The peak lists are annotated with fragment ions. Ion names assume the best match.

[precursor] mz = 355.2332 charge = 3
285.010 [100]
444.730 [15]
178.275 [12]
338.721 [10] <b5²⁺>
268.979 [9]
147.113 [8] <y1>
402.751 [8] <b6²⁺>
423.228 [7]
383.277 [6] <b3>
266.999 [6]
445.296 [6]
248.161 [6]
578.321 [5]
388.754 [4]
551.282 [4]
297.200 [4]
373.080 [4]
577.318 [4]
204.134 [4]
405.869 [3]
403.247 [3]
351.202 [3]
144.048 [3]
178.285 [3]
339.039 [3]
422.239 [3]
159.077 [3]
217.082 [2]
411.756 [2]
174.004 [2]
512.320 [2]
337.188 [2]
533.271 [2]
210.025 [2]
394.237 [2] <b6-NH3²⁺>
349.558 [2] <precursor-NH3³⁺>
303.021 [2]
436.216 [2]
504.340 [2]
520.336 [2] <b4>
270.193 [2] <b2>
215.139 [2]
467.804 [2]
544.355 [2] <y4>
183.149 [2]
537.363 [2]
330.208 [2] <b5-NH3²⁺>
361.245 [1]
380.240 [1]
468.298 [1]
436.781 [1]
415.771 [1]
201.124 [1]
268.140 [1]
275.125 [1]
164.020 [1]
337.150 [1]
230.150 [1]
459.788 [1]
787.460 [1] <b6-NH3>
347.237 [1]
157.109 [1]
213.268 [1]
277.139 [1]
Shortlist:
1. RLLHRQIK (prob. 0.90)
Modifications: none
Elemental formula: C47H86N18O10
Calculated monoisotopic mass: 1062.6774 Da
Share of listed intensity explained: 14%
Precursor neutral mass: 1062.678 Da
Order not fixed by the main ion series: R1-L2

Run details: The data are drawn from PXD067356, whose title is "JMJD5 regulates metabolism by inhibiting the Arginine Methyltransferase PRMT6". The study's record names Homo sapiens and Mus musculus. Experimental condition: genotype: JMJD5 catalytically dead mutant. Cleaved with trypsin. Tandem mass spectra were obtained on Orbitrap Fusion Lumos by means of HCD fragmentation.